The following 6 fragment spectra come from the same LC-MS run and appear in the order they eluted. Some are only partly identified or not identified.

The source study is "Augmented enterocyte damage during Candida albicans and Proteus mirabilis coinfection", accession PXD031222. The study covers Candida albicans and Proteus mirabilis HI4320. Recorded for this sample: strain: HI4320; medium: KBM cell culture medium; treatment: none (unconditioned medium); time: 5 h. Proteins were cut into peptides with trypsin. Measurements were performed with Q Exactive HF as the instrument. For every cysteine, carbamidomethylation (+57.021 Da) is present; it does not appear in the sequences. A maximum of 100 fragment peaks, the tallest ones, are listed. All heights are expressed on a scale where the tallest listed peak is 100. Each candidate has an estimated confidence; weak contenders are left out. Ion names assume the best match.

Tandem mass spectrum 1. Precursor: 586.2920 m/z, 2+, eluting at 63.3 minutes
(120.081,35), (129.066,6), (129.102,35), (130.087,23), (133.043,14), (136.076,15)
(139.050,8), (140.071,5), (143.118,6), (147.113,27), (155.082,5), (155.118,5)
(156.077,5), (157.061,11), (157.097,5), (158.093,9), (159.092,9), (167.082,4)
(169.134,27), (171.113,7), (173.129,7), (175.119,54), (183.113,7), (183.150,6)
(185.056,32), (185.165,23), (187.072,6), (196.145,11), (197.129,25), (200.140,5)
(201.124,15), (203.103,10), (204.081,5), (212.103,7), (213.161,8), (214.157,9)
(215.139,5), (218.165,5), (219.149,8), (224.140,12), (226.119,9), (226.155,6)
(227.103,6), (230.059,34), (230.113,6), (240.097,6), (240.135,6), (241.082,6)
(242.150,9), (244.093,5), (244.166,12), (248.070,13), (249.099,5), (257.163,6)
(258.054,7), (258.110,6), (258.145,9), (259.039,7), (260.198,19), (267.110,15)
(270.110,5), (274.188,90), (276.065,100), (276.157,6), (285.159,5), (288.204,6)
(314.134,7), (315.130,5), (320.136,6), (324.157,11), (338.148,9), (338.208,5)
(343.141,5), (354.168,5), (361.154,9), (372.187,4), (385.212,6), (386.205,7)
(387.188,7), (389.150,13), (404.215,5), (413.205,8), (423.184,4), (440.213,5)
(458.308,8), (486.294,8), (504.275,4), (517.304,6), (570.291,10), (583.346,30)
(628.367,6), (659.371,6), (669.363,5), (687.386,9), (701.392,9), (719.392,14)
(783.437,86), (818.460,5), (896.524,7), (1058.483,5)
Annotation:
133.043 a1
158.093 y1-NH3
175.119 y1
248.070 a2
257.163 y2-NH3
258.054 b2-H2O
274.188 y2
276.065 b2
285.159 y5-H2O++
314.134 int PTD
361.154 a3
372.187 y3-NH3
389.150 b3
413.205 int VPTD
570.291 y5-NH3
669.363 y6-NH3
783.437 y7
896.524 y8
Peptide: CDIPVPTDVR
Estimated probability: 90%
Chemical formula: C49H82N14O17S
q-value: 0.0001
Protein match: Phosphoglycerate kinase (pgk, B4EUH8)
Location: 249-258
Organism: Proteus mirabilis

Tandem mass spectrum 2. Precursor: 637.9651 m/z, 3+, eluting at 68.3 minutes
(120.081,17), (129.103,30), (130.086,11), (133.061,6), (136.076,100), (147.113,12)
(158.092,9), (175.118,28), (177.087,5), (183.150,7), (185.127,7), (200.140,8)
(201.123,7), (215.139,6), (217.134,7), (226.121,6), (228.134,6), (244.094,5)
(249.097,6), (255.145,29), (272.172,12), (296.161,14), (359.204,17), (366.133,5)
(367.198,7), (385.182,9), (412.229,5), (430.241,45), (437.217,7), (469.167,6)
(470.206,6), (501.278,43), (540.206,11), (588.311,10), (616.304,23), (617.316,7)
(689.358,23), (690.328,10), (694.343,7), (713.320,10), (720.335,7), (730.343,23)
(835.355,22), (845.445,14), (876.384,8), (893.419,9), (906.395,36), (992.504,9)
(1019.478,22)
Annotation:
136.076 Imm-Y
158.092 y1-NH3
175.118 y1
185.127 int AL
255.145 y2-NH3
272.172 y2
296.161 b3
359.204 y3
367.198 b4
412.229 y4-H2O
430.241 y4
437.217 int HDAL
469.167 int SEHD
501.278 y5
616.304 y6
713.320 y7-NH3
720.335 b7
730.343 y7
835.355 b8
876.384 y8-NH3
893.419 y8
906.395 b9
1019.478 b10
Peptide: (-17.03)-QALASEHDALYNDAASPR
Estimated probability: 99%
Chemical formula: C81H122N24O30
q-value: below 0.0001
Protein match: Metal resistance protein (PMI0440, B4EV21)
Location: 68-85
Organism: Proteus mirabilis

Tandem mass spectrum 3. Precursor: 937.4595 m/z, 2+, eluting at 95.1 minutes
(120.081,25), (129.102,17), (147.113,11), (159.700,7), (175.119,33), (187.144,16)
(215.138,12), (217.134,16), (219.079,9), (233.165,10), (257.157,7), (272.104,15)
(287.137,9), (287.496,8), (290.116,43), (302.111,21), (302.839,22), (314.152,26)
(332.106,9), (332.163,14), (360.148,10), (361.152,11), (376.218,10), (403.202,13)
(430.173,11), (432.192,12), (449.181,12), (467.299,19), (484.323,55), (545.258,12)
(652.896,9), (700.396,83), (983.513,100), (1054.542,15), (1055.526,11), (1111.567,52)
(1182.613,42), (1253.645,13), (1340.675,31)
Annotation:
175.119 y1
219.079 int SM
257.157 y2-NH3
272.104 int SMA-H2O
287.137 int SAAG
290.116 int SMA
314.152 b3-H2O
332.106 int DSE
332.163 b3
361.152 int AMSA
403.202 b4
467.299 y4-NH3
484.323 y4
700.396 y6
983.513 y9
1054.542 y10
1111.567 y11
1182.613 y12
1253.645 y13
1340.675 y14
Peptide: ISMAMSAAGAPADSEPLVR
Estimated probability: 99%
Chemical formula: C78H132N22O27S2
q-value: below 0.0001
Protein match: Arginine--tRNA ligase (argS, B4ETN5)
Location: 11-29
Organism: Proteus mirabilis

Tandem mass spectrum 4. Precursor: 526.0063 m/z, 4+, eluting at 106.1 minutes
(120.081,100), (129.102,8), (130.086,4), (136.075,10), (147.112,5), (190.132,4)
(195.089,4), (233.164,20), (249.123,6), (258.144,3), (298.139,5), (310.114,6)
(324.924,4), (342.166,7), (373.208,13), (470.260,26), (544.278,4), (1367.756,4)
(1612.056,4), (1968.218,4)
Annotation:
120.081 Imm-F
129.102 y1-H2O
130.086 y1-NH3
136.075 Imm-Y
147.112 y1
195.089 int GH
233.164 a2
258.144 y2-H2O
310.114 int GHD
373.208 y3
470.260 y4
Peptide: FLFEGHDVHIDGYTPPEK
Estimated probability: 60%

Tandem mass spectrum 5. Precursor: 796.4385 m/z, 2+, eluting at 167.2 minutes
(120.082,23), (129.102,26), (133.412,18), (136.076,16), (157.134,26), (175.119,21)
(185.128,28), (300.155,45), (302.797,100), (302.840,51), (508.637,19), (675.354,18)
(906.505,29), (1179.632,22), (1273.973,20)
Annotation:
136.076 Imm-Y
157.134 a2
175.119 y1
185.128 b2
300.155 b3
906.505 y7
1179.632 y10
Peptide: ALDLSSVLVEYLNR
Estimated probability: 90%
Chemical formula: C71H118N18O23
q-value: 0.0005
Protein match: Chromosome partition protein (mukF, B4ET37)
Location: 375-388
Organism: Proteus mirabilis

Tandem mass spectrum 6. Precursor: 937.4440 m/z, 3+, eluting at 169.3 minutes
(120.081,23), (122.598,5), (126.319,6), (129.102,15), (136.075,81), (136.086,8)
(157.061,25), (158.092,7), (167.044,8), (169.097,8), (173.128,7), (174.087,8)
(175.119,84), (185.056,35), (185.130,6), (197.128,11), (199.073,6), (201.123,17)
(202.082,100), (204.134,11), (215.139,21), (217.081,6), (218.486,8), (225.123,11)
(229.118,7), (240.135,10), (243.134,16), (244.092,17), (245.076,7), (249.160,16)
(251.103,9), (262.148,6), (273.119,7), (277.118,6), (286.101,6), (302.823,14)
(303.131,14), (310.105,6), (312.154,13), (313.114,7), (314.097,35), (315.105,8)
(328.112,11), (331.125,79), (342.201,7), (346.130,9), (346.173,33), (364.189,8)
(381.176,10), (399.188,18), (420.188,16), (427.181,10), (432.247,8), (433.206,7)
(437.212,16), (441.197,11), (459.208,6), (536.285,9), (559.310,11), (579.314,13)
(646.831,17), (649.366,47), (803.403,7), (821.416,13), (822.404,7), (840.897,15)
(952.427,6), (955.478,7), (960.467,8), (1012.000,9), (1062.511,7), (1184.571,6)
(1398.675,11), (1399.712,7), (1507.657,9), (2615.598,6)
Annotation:
120.081 Imm-F
158.092 y1-NH3
173.128 int SL-CO
174.087 a2
175.119 y1
185.056 b2-NH3
197.128 int TL-H2O
199.073 int DT-H2O
201.123 int SL
202.082 b2
215.139 int TL
217.081 int DT
225.123 int EL-H2O
229.118 int LD
243.134 int EL
244.092 int NE
245.076 int ED
273.119 y2-NH3
303.131 a3
313.114 b3-H2O
314.097 b3-NH3
331.125 b3
342.201 int LLD
420.188 y3-NH3
427.181 b4-NH3
437.212 y3
459.208 int LEDT
536.285 y4
646.831 y11++
649.366 y5
803.403 y7-H2O
821.416 y7
840.897 y14++
Peptide: SNELEDTLLDLCDSLDRGDIVFDR
Estimated probability: 90%
Chemical formula: C117H188N32O46S
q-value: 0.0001
Protein match: ATP-binding protein (PMI0144, B4EU82)
Location: 70-93
Organism: Proteus mirabilis